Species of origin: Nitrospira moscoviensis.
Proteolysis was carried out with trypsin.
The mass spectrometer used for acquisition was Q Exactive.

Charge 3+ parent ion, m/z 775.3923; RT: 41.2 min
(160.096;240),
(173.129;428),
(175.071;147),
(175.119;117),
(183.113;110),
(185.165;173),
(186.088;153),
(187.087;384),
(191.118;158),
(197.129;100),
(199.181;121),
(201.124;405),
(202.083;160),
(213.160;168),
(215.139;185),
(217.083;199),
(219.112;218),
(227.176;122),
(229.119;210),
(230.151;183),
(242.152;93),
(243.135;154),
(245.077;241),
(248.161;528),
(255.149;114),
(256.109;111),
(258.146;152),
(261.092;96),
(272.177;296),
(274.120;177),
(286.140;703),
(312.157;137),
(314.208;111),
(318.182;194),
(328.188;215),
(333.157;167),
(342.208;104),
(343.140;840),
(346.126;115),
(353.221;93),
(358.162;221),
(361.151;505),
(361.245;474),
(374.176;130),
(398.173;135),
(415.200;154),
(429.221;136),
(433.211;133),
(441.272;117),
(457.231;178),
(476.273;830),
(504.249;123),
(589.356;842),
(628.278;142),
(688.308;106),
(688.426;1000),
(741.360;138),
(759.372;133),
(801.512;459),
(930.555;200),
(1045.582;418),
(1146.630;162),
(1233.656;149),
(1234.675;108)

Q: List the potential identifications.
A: SSWIDGLFANSTDELVLDLTK (confident, 99%)

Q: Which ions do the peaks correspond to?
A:
- 175.071: b2
- 185.165: int LV-CO
- 186.088: int AN
- 191.118: int FA-CO
- 197.129: int LT-H2O
- 201.124: int ID-CO
- 202.083: int NS
- 213.160: int LV
- 215.139: int LT
- 217.083: int TD
- 219.112: int FA
- 229.119: int ID
- 230.151: y2-H2O
- 243.135: int EL
- 245.077: int DE
- 248.161: y2
- 256.109: int SW-H2O
- 274.120: int SW
- 286.140: int IDG
- 318.182: int GLF
- 328.188: int VLD
- 333.157: a3
- 343.140: b3-H2O
- 346.126: int TDE
- 358.162: int DEL
- 361.151: b3
- 361.245: y3
- 415.200: int WID
- 433.211: int DGLF
- 441.272: int LVLD
- 457.231: int DELV
- 476.273: y4
- 589.356: y5
- 628.278: b6-H2O
- 688.426: y6
- 741.360: b7-H2O
- 759.372: b7
- 801.512: y7
- 930.555: y8
- 1045.582: y9
- 1146.630: y10
- 1233.656: y11

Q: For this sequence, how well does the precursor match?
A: m/z (calc) = 775.3934; error = -1.4 ppm.

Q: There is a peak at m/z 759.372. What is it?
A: It is b7 at m/z 759.372: the first 7 residues (SSWIDGL), charge 1+.